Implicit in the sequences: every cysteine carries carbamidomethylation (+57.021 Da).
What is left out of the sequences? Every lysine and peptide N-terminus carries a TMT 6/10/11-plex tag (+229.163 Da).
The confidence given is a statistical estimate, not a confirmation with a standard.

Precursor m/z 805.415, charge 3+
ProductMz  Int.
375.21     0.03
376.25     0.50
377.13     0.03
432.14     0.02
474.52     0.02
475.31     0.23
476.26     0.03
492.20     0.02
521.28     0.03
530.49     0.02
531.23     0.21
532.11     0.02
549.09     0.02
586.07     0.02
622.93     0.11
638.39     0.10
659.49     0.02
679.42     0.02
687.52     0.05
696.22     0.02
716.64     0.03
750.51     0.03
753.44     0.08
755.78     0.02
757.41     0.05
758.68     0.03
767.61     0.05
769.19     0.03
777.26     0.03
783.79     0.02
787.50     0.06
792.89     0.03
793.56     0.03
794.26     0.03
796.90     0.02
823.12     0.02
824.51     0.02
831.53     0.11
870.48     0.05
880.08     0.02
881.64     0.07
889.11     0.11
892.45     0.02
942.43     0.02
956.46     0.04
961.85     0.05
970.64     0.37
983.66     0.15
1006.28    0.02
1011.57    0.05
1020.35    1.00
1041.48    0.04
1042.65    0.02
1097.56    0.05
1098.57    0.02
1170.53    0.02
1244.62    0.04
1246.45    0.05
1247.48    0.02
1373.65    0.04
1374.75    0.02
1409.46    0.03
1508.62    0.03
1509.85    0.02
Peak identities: 376.25 = y1, 475.31 = y2, 638.39 = y3, 753.44 = y4, 824.51 = y5, 1041.48 = y7, 521.28 = y7++, 1170.53 = y8, 432.14 = b2, 531.23 = b3, 757.41 = b5, 870.48 = b6, 1097.56 = b8, 1244.62 = b9, 622.93 = b9++, 1373.65 = b10, 687.52 = b10++, 831.53 = b13++, 889.11 = b14++, 970.64 = b15++, 1020.35 = b16++, 880.08 = b14-H2O++, 983.66 = b7 or y15-NH3++, 377.13 = y1 isotope, 476.26 = y2 isotope, 532.11 = b3 isotope, 1042.65 = y7 isotope, 1098.57 = b8 isotope, 1374.75 = b10 isotope
Best match: SDVPELLNFECGADYVK (firm)
Mods: only the fixed ones
Molecular formula: C102[13C]8H170N22[15N]2O34S
Monoisotopic mass: 2413.2241 Da
Matched intensity: 78%
Bonds covered: 12 of 16
From protein: Phosphoacetylglucosamine mutase (PCM1, P38628)

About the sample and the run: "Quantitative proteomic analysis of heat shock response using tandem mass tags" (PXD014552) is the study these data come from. Species sampled: Saccharomyces cerevisiae. The fragment scans are low resolution (about ±0.5 m/z).